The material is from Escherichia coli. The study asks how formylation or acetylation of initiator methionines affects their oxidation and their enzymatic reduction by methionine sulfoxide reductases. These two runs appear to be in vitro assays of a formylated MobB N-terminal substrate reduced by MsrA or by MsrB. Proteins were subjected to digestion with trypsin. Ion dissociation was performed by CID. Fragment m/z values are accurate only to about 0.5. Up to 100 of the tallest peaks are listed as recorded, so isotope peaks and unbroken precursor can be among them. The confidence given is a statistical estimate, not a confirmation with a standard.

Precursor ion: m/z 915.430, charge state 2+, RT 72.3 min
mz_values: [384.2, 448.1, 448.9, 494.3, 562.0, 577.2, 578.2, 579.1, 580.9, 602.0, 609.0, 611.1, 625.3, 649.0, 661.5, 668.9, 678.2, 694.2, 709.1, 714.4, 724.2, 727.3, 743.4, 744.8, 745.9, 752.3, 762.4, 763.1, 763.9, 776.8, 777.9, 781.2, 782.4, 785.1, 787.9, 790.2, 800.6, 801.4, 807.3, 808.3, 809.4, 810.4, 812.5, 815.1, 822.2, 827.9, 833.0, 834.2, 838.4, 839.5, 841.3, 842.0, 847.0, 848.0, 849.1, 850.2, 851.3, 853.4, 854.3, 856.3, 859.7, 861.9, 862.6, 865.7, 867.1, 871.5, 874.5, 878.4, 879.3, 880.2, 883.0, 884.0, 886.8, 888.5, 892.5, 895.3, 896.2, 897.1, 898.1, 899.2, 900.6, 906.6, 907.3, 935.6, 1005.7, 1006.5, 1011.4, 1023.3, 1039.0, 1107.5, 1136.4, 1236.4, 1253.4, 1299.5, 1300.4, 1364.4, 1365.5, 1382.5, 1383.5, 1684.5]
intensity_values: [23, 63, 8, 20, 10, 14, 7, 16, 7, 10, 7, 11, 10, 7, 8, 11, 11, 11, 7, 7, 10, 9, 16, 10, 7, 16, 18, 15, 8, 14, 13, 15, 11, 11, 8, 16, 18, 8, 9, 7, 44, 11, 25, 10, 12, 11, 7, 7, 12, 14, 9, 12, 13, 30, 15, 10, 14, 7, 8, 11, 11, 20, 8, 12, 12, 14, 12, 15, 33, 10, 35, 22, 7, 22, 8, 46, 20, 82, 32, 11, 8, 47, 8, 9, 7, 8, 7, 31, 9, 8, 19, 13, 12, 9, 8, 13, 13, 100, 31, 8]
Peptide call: VINGFM(diox)IQGGGFEP(ox)GMK, 0.50; VINGFM(diox)IQGGGFEPGM(ox)K, 0.40
The fragments leave the site open.
Observed mass: 1828.845 Da
Fragment annotation under the best match: 384.2 (b4) | 448.1 (y4) | 448.9 (y4 isotope) | 577.2 (y5) | 578.2 (y5 isotope) | 694.2 (b6) | 724.2 (y6) | 752.3 (y14^2) | 781.2 (y7) | 790.2 (b7-NH3) | 807.3 (b7) | 809.4 (y15^2) | 838.4 (y8) | 895.3 (y9) | 896.2 (y9 isotope) | 906.6 (precursor-H2O^2) | 1023.3 (y10) | 1136.4 (y11) | 1236.4 (b12-NH3) | 1253.4 (b12) | 1299.5 (y12) | 1300.4 (y12 isotope) | 1364.4 (b13-H2O) | 1365.5 (b13-H2O isotope) | 1382.5 (b13) | 1383.5 (b13 isotope)